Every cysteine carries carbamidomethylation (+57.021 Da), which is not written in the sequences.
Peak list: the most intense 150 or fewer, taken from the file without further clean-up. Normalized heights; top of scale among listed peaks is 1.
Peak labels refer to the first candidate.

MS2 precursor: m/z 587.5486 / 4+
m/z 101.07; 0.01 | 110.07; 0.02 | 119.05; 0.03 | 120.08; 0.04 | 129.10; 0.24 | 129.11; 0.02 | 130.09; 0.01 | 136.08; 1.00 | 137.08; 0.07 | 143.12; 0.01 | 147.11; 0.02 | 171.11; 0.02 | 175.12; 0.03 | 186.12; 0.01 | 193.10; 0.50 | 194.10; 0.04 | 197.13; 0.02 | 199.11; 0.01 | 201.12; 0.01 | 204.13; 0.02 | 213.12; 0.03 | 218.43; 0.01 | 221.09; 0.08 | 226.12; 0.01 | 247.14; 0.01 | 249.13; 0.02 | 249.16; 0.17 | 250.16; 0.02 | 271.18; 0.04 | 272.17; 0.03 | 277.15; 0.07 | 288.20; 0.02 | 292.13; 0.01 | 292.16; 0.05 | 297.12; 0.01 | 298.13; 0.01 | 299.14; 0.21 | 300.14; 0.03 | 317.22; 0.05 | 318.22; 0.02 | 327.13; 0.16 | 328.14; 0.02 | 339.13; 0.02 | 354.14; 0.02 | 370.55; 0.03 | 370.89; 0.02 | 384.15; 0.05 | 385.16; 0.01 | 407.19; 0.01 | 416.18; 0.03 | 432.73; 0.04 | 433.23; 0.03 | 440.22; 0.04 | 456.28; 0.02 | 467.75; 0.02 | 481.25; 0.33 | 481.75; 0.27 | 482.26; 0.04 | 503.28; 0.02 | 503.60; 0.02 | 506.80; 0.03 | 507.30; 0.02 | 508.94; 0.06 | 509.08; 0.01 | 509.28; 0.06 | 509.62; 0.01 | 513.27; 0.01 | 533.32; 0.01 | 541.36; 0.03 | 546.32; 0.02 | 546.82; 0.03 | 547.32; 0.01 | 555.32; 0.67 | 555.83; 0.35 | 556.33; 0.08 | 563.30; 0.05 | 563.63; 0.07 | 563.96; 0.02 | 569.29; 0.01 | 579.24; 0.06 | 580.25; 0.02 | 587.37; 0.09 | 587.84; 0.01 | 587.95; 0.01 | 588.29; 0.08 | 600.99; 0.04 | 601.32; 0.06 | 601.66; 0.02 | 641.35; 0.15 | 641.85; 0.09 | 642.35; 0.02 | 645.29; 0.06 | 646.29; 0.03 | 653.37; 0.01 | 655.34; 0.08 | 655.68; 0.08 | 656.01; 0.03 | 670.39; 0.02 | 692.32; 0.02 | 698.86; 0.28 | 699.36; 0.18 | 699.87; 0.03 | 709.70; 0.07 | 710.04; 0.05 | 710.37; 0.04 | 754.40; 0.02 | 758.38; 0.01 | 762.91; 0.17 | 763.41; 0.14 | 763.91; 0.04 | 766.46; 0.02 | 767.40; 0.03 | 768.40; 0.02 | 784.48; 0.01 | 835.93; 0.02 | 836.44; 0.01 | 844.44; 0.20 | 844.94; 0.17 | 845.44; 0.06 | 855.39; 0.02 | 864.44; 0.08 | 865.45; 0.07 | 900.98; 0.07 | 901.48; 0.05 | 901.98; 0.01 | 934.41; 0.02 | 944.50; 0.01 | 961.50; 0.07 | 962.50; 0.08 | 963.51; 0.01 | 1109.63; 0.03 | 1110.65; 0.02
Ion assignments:
| m/z | ion |
|---|---|
| 136.08 | imm Y |
| 555.32 | y9++ |
| 193.10 | a2 |
| 555.83 | y9++ isotope |
| 698.86 | y12++ |
| 299.14 | int. YY-CO |
| 844.44 | y14++ |
| 699.36 | y12++ isotope |
| 762.91 | y13++ |
| 844.94 | y14++ isotope |
| 249.16 | int. YI-CO |
| 327.13 | int. YY |
| 641.35 | y11++ |
| 763.41 | y13++ isotope |
| 641.85 | y11++ isotope |
| 221.09 | b2 |
| 556.33 | y9++ 2nd isotope |
| 655.34 | y16+++ |
| 655.68 | y16+++ isotope |
| 900.98 | y15++ |
| 709.70 | y17+++ |
| 137.08 | imm Y isotope |
| 277.15 | int. YI |
| 563.63 | y14+++ isotope |
| 601.32 | y15+++ isotope |
| 508.94 | y13+++ |
| 845.44 | y14++ 2nd isotope |
| 509.28 | y13+++ isotope |
| 901.48 | y15++ isotope |
| 710.04 | y17+++ isotope |
| 292.16 | int. YK |
| 384.15 | b3 |
| 563.30 | y14+++ |
| 271.18 | y4++ |
| 194.10 | a2 isotope |
| 600.99 | y15+++ |
| 710.37 | y17+++ 2nd isotope |
| 763.91 | y13++ 2nd isotope |
| 440.22 | int. YYI |
| 272.17 | y2 |
| 699.87 | y12++ 2nd isotope |
| 656.01 | y16+++ 2nd isotope |
| 506.80 | y8++ |
| 1109.63 | y9 |
| 416.18 | int. KDGD |
| 300.14 | int. YY-CO isotope |
| 175.12 | y1 |
| 541.36 | y4 |
| 370.55 | y9+++ |
| 456.28 | y7++ |
| 601.66 | y15+++ 2nd isotope |
| 835.93 | y14-NH3++ |
| 754.40 | y13-NH3++ |
| 328.14 | int. YY isotope |
| 563.96 | y14+++ 2nd isotope |
| 171.11 | int. PT-CO |
| 507.30 | y8++ isotope |
| 670.39 | y5 |
| 546.32 | y9-H2O++ |
| 129.11 | imm R |
| 642.35 | y11++ 2nd isotope |
| 766.46 | y6-NH3 |
| 370.89 | y9+++ isotope |
| 250.16 | int. YI-CO isotope |
| 101.07 | imm Q |
| 407.19 | int. YKD |
| 653.37 | y5-NH3 |
| 385.16 | b3 isotope |
| 199.11 | int. PT |
| 569.29 | int. PTQIE |
Peptide candidates: {"GYYYIYKDGDPTQIELRPR": "secure, 99%"}
Calculated monoisotopic mass: 2346.1644 Da
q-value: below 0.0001
Protein match: Voltage-dependent L-type calcium channel subunit alpha-1S (Cacna1s, Q02789)
Location: 970-988
Organism: Mus musculus
Measured neutral mass: 2346.165 Da
Order not shown by the fragments: G1-Y2, G9-D10, Q13-I14, L16-R17

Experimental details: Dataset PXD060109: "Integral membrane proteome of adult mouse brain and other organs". Sample species: Mus musculus. Sample details: genotype: wild type; material: skeletal muscle; extract: integral membrane fraction (carbonate-extracted); time: adult. The proteins underwent trypsin digestion.